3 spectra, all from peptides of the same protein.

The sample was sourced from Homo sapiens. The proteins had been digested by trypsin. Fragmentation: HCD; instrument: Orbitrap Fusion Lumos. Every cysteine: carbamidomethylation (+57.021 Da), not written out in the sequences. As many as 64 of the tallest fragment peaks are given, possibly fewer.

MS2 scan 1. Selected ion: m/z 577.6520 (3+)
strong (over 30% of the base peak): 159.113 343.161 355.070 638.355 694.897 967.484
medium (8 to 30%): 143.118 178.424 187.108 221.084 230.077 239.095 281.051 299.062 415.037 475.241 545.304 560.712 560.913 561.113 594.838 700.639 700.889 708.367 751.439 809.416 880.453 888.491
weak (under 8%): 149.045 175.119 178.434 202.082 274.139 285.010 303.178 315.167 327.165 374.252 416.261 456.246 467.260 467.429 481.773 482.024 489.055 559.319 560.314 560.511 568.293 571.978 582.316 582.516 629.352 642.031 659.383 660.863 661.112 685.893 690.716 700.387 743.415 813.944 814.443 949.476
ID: NDLISATKTQVADAKR
Conf.: 0.99
Peak labels:
* 175.12 = y1
* 374.25 = y3
* 560.31 = y5
* 659.38 = y6
* 888.49 = y8
* 559.32 = y10++
* 594.84 = y11++
* 638.36 = y12++
* 694.90 = y13++
* 751.44 = y14++
* 230.08 = b2
* 343.16 = b3
* 456.25 = b4
* 629.35 = y12-H2O++
* 685.89 = y13-H2O++
* 202.08 = a2
* 315.17 = a3
* 571.98 = precursor-NH3+++

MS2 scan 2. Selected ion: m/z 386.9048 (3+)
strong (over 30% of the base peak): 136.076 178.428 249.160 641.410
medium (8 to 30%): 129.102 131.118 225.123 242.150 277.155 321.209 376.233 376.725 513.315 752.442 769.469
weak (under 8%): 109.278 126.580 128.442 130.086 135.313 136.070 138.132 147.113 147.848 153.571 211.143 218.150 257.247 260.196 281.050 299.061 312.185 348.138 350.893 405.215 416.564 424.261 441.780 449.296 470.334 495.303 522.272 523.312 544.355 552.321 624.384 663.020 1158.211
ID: IYLQPGRLAK
Conf.: 0.99
Peak labels:
* 147.11 = y1
* 218.15 = y2
* 544.36 = y5
* 641.41 = y6
* 321.21 = y6++
* 769.47 = y7
* 441.78 = y8++
* 523.31 = y9++
* 277.16 = b2
* 129.10 = y1-H2O
* 130.09 = y1-NH3
* 624.38 = y6-NH3
* 752.44 = y7-NH3
* 376.73 = y7-NH3++
* 249.16 = a2
* 242.15 = LQ internal
* 405.22 = YLQ internal
* 495.30 = PGRLA internal
* 136.08 = Imm-Y

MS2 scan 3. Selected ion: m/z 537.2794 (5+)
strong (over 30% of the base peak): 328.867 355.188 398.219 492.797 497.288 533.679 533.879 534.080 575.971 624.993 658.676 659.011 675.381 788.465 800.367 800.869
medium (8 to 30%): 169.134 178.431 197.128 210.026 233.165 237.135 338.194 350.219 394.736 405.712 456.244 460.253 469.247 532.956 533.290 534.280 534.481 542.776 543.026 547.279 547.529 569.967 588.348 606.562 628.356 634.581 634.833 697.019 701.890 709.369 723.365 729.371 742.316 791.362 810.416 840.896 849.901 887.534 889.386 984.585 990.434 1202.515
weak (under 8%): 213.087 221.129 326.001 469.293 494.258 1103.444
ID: FLHVPDTFEGHFDGVPVISKGQQK
Conf.: 0.99
Peak labels:
* 460.25 = y4
* 588.35 = y5
* 675.38 = y6
* 338.19 = y6++
* 788.47 = y7
* 394.74 = y7++
* 887.53 = y8
* 984.59 = y9
* 492.80 = y9++
* 328.87 = y9+++
* 628.36 = y12++
* 701.89 = y13++
* 532.96 = y15+++
* 575.97 = y16+++
* 624.99 = y17+++
* 658.68 = y18+++
* 697.02 = y19+++
* 729.37 = y20+++
* 398.22 = b3
* 497.29 = b4
* 709.37 = b6
* 355.19 = b6++
* 810.42 = b7
* 405.71 = b7++
* 800.37 = b14++
* 849.90 = b15++
* 791.36 = b14-H2O++
* 840.90 = b15-H2O++
* 233.17 = a2
* 469.29 = a4
* 533.68 = precursor-H2O^5
* 533.88 = precursor-NH3^5
* 169.13 = VP-CO internal
* 197.13 = VP internal
* 213.09 = PD internal
* 237.14 = HV internal
* 350.22 = LHV internal
* 533.29 = y15+++ iso1
* 534.08 = precursor-NH3^5 iso1
* 534.28 = precursor-NH3^5 iso2
* 534.48 = precursor-NH3^5 iso3
* 659.01 = y18+++ iso1
* 800.87 = b14++ iso1

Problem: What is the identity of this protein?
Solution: Inter-alpha-trypsin inhibitor heavy chain H2 (ITIH2, P19823).

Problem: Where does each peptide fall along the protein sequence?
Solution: IYLQPGRLAK (198-207), FLHVPDTFEGHFDGVPVISKGQQK (223-246), NDLISATKTQVADAKR (360-375).

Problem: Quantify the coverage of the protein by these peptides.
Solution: 5% of the sequence (50 out of 946 residues).